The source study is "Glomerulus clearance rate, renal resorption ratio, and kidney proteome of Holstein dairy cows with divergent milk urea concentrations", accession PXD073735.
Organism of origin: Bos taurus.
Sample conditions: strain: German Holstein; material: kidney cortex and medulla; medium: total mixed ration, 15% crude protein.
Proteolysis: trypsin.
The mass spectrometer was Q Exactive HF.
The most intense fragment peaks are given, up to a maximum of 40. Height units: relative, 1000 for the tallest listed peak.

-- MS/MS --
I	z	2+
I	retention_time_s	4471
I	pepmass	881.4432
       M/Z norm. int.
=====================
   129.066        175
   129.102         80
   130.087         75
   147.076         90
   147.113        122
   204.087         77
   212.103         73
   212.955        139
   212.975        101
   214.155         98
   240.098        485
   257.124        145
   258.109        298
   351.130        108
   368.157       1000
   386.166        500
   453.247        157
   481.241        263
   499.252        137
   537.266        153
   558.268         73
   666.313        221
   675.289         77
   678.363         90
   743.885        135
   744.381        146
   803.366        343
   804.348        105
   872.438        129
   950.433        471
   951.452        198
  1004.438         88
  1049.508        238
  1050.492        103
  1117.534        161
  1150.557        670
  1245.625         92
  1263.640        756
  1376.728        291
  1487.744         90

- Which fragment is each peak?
    147.113 y1
  537.266 y4
  666.313 y5
  803.366 y6
  950.433 y7
  1049.508 y8
  1150.557 y9
  1263.640 y10
  1376.728 y11
  258.109 b2
  386.166 b3
  499.252 b4
  743.885 b12++
  129.102 y1-H2O
  130.087 y1-NH3
  1245.625 y10-H2O
  1487.744 y12-NH3
  744.381 y12-NH3++
  240.098 b2-H2O
  368.157 b3-H2O
  481.241 b4-H2O
  872.438 parent-H2O++
  257.124 internal QQ

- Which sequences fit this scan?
  1. EQQILTVFHENFEK, secure, 99%

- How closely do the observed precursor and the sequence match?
  The deviation from the calculated m/z of 881.4440 is -0.9 ppm.

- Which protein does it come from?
  Endoribonuclease LACTB2 (LACTB2, Q1LZ83), residues 221 to 234.

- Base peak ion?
  Assignment for m/z 368.157: b3-H2O, i.e. the first 3 residues (EQQ), charge 1+ after loss of water.